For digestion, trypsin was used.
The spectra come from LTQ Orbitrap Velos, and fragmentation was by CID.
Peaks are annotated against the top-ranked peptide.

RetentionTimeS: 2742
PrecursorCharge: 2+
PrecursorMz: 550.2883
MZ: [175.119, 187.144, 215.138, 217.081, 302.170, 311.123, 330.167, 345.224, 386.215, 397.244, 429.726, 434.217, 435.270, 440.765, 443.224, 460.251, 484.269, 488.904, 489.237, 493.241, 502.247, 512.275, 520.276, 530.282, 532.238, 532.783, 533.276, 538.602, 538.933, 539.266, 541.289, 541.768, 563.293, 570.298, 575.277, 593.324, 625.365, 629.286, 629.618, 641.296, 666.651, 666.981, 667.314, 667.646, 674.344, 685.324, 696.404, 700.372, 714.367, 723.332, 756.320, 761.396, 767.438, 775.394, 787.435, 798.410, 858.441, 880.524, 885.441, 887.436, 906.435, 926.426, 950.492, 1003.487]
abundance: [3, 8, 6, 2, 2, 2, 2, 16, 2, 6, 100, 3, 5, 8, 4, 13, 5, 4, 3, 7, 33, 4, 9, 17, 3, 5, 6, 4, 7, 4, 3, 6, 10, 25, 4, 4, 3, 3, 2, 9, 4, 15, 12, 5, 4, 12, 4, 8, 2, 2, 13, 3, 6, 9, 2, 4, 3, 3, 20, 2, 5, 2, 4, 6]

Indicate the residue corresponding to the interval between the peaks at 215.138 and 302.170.
For a gap of 87.032, the match is serine (S), with residue mass 87.032.

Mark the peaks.
175.119 (y1); 187.144 (a2); 215.138 (b2); 302.170 (b3); 386.215 (y3); 397.244 (b4-18); 434.217 (y8-18^2); 443.224 (y8^2); 512.275 (b5-18); 530.282 (b5); 541.289 (precursor-18^2); 570.298 (y5); 667.314 (y6-18); 685.324 (y6); 714.367 (b7); 798.410 (y7); 885.441 (y8)

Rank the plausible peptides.
TLSIDPSPNR (prob. 0.99)

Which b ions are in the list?
b2, b3, b5 and b7.

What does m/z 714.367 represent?
The peak at m/z 714.367 belongs to b7, i.e. the first 7 residues (TLSIDPS), charge 1+.